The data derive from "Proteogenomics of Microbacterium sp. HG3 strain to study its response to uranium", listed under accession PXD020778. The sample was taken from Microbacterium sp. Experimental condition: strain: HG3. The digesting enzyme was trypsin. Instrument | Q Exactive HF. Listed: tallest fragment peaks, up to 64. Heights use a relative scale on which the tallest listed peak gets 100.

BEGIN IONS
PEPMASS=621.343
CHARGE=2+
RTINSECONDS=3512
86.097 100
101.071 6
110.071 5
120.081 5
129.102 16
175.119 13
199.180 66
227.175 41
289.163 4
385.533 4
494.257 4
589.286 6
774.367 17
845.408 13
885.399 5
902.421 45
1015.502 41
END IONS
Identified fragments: {"Imm-L/I": 86.10, "a2": 199.18, "y9": 902.42, "y10": 1015.50, "b2": 227.18, "y7": 774.37, "y1": 175.12, "y8": 845.41, "y5": 589.29, "y9-NH3": 885.40, "y3": 289.16}
Possible sequences: {"LLLGANANWGGR": 0.99}
Theoretical neutral mass: 1240.6677 Da
Matched intensity: 90%
Bond coverage: 7 of 11
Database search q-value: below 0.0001
Stretches of unproven order: N6-A7, N8-W9